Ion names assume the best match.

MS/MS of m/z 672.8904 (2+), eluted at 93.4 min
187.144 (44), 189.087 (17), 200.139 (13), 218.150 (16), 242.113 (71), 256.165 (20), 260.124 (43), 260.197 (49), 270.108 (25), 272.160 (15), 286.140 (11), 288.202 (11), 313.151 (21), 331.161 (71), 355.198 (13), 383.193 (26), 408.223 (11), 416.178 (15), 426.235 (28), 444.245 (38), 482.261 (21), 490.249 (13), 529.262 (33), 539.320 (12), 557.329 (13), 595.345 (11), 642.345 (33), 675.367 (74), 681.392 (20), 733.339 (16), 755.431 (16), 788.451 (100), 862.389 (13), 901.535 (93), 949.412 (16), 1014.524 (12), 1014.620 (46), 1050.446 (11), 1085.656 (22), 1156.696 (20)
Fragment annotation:
- y2 +IK, 260.197
- y4 +DD, 490.249
- y6 +GK, 675.367
- y7 +I, 788.451
- y8 +I, 901.535
- y9 +L, 1014.620
- y10 +A, 1085.656
- y11 +A, 1156.696
- b2 +ST, 189.087
- b3 +A, 260.124
- b4 +A, 331.161
- b5 +L, 444.245
- b6 +I, 557.329
- b3-H2O, 242.113
- b4-H2O, 313.151
- b5-H2O, 426.235
- b6-H2O, 539.320
- AAL internal, 256.165
- GKDD internal, 416.178
Sequence: STAALIIGKDDIK
Match probability: 0.99
Mass error: +0.2 ppm
Explained intensity: 66%
Backbone bonds with an ion: 8 of 12
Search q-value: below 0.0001
Protein match: Magnesium-chelatase 67 kDa subunit (bchD, Q93SW0)
Measured neutral mass: 1343.766 Da
Stretches of unproven order: S1-T2, G8-K9, I12-K13

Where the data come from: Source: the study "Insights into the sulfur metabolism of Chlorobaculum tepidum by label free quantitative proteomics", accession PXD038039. The biological material was derived from Chlorobaculum tepidum TLS. Experimental condition: material: whole cell lysate; time: 20 hours post incubation. Proteins were proteolysed with trypsin. The technique used to fragment the peptides was HCD.